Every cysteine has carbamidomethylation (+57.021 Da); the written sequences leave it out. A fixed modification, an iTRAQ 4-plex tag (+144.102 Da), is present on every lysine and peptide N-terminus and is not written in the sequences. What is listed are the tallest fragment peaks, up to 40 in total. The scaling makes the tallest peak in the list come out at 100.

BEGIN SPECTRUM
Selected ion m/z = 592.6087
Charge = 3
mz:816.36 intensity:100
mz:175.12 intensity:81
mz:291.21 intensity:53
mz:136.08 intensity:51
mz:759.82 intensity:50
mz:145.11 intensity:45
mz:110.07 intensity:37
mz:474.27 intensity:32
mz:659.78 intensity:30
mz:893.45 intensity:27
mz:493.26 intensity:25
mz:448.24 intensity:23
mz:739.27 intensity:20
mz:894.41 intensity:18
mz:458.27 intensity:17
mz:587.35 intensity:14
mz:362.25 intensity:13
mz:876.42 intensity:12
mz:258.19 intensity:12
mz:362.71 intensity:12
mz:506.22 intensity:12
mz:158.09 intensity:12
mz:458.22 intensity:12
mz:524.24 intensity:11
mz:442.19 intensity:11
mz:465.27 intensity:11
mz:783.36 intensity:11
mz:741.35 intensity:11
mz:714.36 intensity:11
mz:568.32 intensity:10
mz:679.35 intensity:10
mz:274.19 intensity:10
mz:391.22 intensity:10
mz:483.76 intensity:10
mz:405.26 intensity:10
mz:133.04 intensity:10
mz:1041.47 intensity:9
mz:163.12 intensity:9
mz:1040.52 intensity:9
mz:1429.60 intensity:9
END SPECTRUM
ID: LAECQDQLQGYER with a sodium ion in place of a proton (+21.982 Da) (unlocalised)
Confidence in the match: 0.40
Ion assignments:
m/z 133.04: immonium C(cam)
m/z 136.08: immonium Y
m/z 145.11: intact tag
m/z 158.09: y1-NH3
m/z 175.12: y1
m/z 258.19: b1
m/z 458.27: b3
m/z 524.24: y4
m/z 659.78: y10(2+)
m/z 759.82: y12(2+)
m/z 876.42: y7-NH3
m/z 893.45: y7

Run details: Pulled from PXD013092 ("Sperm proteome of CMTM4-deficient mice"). Taxonomy: Mus musculus. Experimental condition: material: sperm; itraq mix: Cmtm4 knockout and wild type. Proteins were cut into peptides with trypsin. The data come from Q Exactive.